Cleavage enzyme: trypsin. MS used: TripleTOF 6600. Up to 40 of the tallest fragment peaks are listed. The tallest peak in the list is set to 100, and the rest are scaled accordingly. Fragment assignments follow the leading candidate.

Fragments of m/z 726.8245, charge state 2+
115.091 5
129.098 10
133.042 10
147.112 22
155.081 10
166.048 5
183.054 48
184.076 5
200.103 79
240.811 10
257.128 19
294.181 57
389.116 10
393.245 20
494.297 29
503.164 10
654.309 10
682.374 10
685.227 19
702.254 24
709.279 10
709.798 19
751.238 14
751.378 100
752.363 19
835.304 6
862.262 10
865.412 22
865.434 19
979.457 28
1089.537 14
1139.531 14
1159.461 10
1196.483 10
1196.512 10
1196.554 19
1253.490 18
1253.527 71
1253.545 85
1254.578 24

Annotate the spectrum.
147.112 [y1] | 294.181 [y2] | 393.245 [y3] | 494.297 [y4] | 654.309 [y5] | 751.378 [y6] | 865.434 [y7] | 979.457 [y8] | 1139.531 [y9] | 1196.512 [y10] | 1253.545 [y11] | 200.103 [b2] | 257.128 [b3] | 702.254 [b7] | 1159.461 [b11] | 685.227 [b7-NH3] | 133.042 [immonium C(cam)]

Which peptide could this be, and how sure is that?
AQGGC(+57.02)NNPC(+57.02)TVFK, 0.99

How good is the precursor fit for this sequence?
We calculate m/z 726.8216, so the error is +4.0 ppm.

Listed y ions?
y1, y2, y3, y4, y5, y6, y7, y8, y9, y10 and y11.